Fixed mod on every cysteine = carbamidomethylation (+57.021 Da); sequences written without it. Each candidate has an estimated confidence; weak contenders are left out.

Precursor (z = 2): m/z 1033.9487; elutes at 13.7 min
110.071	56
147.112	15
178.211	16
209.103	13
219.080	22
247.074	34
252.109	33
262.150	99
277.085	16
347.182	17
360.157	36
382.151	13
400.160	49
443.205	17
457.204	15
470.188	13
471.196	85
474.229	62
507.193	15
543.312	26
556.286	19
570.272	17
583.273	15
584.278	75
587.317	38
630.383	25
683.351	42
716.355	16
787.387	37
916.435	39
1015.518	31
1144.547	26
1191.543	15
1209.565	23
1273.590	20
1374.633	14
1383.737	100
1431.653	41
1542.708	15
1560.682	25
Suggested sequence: DMLM[+15.9949]EGTEEVEAELPDSR
Posterior probability: 99%
PTMs: oxidation on M4 | Molecular formula: C83H135N21O36S2 | Neutral mass: 2065.883 Da | Residues the ladder does not order: D1-M2, E9-V10, P15-D16, S17-R18
Annotation: y2+ 262.150; y4+ 474.229; y13+ 1431.653; y8+ 916.435; y5+ 587.317; y7+ 787.387; b3+ 360.157; b2+ 247.074; y10+ 1144.547; y14+ 1560.682; a2+ 219.080; y11+ 1273.590; internal M[+15.9949]E 277.085; y6+ 716.355; y4-NH3+ 457.204; b4+ 507.193; y12+ 1374.633

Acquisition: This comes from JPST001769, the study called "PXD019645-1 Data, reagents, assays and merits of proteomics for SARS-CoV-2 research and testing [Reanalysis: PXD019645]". The data also served to build spectral libraries for DIA and PRM assays of SARS-CoV-2 proteins. Peptides were produced with trypsin as the protease. Spectrometer: Orbitrap Fusion Lumos.